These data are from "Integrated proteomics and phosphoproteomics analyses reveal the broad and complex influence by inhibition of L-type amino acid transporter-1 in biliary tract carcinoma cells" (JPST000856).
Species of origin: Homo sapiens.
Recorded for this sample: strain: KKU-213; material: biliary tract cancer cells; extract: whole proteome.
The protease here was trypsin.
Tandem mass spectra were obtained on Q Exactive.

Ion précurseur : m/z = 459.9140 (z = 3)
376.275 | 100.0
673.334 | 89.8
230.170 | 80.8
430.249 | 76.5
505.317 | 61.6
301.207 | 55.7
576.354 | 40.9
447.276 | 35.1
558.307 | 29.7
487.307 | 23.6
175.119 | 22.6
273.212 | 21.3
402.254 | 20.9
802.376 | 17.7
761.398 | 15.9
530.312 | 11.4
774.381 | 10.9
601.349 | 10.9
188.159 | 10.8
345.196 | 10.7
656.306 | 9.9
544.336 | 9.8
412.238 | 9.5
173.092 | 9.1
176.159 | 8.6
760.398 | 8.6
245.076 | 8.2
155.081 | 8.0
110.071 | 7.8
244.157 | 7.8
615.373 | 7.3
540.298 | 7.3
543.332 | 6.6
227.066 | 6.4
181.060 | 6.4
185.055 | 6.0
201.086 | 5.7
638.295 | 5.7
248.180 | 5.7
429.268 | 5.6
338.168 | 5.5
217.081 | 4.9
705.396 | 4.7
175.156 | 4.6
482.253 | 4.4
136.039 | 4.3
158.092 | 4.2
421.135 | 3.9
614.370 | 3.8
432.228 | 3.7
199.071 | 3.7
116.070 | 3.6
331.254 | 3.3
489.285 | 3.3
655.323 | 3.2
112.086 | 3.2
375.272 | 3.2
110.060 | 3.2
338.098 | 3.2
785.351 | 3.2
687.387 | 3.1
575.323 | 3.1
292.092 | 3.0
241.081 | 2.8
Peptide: (tmt)-AEQDEAEK(tmt)
Estimated confidence: almost certain, 99%
Other possibilities: n/a
Modifications: a TMT 6/10/11-plex tag on the N-terminus and a TMT 6/10/11-plex tag on K8
Chemical formula: C52[13C]8H98N12[15N]2O22
Monoisotopic mass: 1376.7189 Da
Share of listed intensity explained: 73%
Bonds covered: 7 of 7
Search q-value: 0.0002
Organism: Homo sapiens
Neutral mass: 1376.720 Da
Order not fixed by the main ion series: none
Fragment assignments: 173.09 = int. EA-CO, 201.09 = int. EA, 217.08 = int. DE-CO, 227.07 = int. DE-H2O, 230.17 = tag ion, 244.16 = y2-H2O^2, 245.08 = int. DE, 273.21 = a1, 301.21 = b1, 376.28 = y1, 402.25 = a2, 412.24 = b2-H2O, 430.25 = b2, 487.31 = y2-H2O, 505.32 = y2, 530.31 = a3, 540.30 = b3-H2O, 558.31 = b3, 576.35 = y3, 655.32 = b4-H2O, 656.31 = b4-NH3, 673.33 = b4, 687.39 = y4-H2O, 705.40 = y4, 774.38 = a5, 785.35 = b5-NH3, 802.38 = b5